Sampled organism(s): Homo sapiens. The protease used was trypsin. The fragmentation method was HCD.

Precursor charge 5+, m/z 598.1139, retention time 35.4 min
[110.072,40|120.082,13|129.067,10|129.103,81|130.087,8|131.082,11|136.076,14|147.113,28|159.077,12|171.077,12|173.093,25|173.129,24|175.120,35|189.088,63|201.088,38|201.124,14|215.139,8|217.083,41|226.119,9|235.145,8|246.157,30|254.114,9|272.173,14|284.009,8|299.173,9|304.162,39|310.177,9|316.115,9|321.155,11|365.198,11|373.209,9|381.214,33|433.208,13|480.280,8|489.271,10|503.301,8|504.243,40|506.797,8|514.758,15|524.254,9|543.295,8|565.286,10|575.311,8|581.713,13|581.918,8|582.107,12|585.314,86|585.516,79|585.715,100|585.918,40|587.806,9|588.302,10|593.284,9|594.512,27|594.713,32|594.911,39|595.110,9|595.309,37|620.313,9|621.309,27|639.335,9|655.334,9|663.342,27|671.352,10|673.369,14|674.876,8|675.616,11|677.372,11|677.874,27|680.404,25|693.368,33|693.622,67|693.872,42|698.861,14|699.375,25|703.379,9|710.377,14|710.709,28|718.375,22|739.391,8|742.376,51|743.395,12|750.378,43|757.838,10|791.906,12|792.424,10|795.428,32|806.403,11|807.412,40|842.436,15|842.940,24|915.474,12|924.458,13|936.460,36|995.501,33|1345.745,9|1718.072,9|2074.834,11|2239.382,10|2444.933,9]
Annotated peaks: {"imm(H)": 110.072, "y1": 175.120, "a2": 189.088, "b2": 217.083, "internal-QGI": 299.173, "y2": 304.162, "y5²⁺": 321.155, "y3": 433.208, "y4": 504.243, "prec-CH4SO⁵⁺": 585.314, "prec-CH4SO⁵⁺+i": 585.516, "prec-CH4SO⁵⁺+2i": 585.715, "prec-CH4SO⁵⁺+3i": 585.918, "prec-H2O⁵⁺": 594.512, "prec-NH3⁵⁺": 594.713, "prec-NH3⁵⁺+i": 594.911, "prec-NH3⁵⁺+2i": 595.110, "y11²⁺": 663.342, "y12²⁺": 698.861, "y13²⁺": 742.376, "b14-H2O²⁺": 743.395, "y14²⁺": 791.906, "y15²⁺": 842.436, "y15²⁺+i": 842.940, "b9": 915.474}
Candidate: SEAGRQGTKM[+15.9949]KLTVSAQGIRMVHAEER
Chance of being right: 90%
Next best: n/a
Molecular formula: C122H212N42O41S2
Precursor error: +3.2 ppm
Observed mass: 2985.533 Da